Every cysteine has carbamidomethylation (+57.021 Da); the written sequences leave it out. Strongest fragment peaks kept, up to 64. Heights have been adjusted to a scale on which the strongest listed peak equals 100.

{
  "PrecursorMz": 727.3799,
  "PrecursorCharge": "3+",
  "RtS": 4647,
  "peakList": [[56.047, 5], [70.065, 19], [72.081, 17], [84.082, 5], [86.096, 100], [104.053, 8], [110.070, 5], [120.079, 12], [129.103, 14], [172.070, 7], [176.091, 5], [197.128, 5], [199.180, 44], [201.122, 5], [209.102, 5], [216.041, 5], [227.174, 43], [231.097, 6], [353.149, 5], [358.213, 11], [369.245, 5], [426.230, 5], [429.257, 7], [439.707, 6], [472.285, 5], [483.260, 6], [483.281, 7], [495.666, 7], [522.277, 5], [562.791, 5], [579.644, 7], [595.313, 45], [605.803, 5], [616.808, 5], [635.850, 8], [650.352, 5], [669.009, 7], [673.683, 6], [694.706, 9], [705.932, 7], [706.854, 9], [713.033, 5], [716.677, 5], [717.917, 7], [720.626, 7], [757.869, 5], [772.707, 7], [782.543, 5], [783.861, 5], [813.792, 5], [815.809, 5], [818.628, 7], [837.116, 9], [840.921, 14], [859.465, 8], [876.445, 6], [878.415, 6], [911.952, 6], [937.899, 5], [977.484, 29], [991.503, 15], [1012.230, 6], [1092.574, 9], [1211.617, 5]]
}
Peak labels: none made
Assignment: unidentified

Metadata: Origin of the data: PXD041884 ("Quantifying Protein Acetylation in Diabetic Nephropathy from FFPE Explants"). The origin of the sample is Homo sapiens. Sample details: material: kidney explant tissue (formalin-fixed paraffin-embedded); clinical group: non-diabetic control. Cleaved with trypsin. Acquired on 6550 iFunnel Q-TOF LC/MS with CID.